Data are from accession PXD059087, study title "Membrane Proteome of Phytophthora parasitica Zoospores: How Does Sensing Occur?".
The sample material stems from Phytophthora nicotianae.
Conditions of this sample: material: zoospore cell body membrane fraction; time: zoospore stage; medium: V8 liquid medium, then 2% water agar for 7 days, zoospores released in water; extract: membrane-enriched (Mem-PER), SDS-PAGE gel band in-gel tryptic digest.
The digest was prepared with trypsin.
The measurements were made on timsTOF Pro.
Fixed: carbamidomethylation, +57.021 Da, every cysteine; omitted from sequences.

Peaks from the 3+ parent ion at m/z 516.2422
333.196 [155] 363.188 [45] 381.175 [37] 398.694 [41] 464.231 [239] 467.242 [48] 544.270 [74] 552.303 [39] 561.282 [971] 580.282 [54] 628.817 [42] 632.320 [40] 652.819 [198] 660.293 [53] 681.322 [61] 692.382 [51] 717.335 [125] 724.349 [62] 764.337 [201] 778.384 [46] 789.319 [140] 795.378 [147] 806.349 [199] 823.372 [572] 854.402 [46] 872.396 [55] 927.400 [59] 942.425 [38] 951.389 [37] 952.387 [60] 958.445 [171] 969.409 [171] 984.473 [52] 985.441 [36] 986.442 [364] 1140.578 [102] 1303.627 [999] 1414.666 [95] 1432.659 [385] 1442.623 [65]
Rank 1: NEYRPYYPMASR [secure]
Chemical formula: C69H99N19O20S
Calculated mass: 1545.7034 Da
Cleavages seen: 8 of 11
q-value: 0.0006
Order not shown by the fragments: P5-Y6, A10-R12
Peak labels: {"333.196": "y3", "464.231": "y4", "561.282": "y5", "724.349": "y6", "795.378": "a6", "806.349": "b6-17", "823.372": "b6", "958.445": "a7", "969.409": "b7-17", "984.473": "y8", "986.442": "b7", "1140.578": "y9", "1303.627": "y10", "1414.666": "y11-18", "1432.659": "y11"}